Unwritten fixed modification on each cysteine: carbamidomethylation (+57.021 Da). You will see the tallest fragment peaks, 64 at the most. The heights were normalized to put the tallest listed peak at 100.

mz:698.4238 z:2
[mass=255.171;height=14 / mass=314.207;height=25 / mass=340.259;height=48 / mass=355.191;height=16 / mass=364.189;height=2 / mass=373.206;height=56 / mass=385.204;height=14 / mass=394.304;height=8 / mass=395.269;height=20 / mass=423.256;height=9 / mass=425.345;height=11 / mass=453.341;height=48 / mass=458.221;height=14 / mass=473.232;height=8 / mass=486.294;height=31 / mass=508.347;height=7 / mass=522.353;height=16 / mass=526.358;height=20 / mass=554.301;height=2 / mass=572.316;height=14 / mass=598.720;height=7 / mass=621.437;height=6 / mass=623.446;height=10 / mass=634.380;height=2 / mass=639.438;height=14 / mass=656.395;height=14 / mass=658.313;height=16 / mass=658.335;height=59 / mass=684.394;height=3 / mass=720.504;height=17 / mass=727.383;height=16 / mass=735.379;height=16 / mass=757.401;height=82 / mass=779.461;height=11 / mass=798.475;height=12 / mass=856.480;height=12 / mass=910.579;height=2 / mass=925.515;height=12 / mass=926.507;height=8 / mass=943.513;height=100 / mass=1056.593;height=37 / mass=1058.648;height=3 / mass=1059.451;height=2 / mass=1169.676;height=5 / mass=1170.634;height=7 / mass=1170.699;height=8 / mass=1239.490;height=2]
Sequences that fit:
* IIIISVVGDLPEK	0.99
PTMs: none
Molecular formula: C65H114N14O19
Calculated mass: 1394.8385 Da
Mass error: -3.9 ppm
Intensity explained: 67%
Bond coverage: 8 of 12
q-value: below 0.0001
Protein: Uncharacterized protein YMR160W (YMR160W, Q03823)
Explained peaks: int. IIS 314.207 | b3 340.259 | y3-H2O 355.191 | y3 373.206 | a4 425.345 | b4 453.341 | y4 486.294 | b6-H2O 621.437 | b6 639.438 | y6 658.335 | b7-H2O 720.504 | y7 757.401 | y8 856.480 | b9 910.579 | y9-H2O 925.515 | y9 943.513 | y10 1056.593 | y11 1169.676

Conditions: Sample from Saccharomyces cerevisiae. Recorded for this sample: strain: BY4741; material: isolated vacuoles; genotype: vps35 deletion; time: stationary phase. Digestion: trypsin. Instrument: timsTOF Pro.